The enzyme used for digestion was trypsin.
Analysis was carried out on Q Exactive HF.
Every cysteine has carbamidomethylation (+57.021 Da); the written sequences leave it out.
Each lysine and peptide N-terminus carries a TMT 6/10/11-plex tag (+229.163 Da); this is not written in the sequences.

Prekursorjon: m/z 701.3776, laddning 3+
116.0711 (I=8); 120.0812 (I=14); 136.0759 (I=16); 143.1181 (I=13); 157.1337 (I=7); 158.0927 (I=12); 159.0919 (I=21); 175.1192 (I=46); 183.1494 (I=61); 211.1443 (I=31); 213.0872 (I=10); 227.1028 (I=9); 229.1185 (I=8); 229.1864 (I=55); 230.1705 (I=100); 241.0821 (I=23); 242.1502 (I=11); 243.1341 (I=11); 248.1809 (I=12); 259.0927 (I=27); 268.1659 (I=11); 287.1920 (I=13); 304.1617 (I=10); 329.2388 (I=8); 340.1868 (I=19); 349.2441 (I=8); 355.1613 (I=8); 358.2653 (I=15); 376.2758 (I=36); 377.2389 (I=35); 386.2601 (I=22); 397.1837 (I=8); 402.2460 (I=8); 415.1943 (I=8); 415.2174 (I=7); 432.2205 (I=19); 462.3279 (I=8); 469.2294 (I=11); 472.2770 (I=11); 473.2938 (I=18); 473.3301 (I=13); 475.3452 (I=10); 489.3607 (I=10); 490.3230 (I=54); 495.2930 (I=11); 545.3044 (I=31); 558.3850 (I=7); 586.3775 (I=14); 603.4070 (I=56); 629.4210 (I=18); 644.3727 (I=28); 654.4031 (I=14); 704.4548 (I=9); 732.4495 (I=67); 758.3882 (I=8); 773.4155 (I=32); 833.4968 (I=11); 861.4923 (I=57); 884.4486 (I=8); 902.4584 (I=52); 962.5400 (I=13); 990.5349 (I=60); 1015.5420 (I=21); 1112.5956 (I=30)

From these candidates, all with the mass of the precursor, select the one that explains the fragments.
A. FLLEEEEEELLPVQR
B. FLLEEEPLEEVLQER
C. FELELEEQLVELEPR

B. b and y ions matched to peaks: 9 for A, 15 for B and 5 for C.

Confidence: 0.99
Matched peaks:
230.1705,tag ion
732.4495,b4
183.1494,internal PL-CO
990.5349,b6
861.4923,b5
603.4070,b3
490.3230,b2
902.4584,y7
175.1192,y1
377.2389,b1
773.4155,y6
545.3044,y4
211.1443,internal PL
1112.5956,y9
644.3727,y5
259.0927,internal EE
241.0821,internal EE-H2O
1015.5420,y8
432.2205,y3
340.1868,internal EPL
120.0812,imm F
962.5400,a6
158.0927,y1-NH3
833.4968,a5
469.2294,internal EEPL
243.1341,internal LE
242.1502,internal LQ
304.1617,y2
704.4548,a4
227.1028,internal EP
349.2441,a1
415.1943,y3-NH3
462.3279,a2
884.4486,y7-H2O
229.1185,internal EV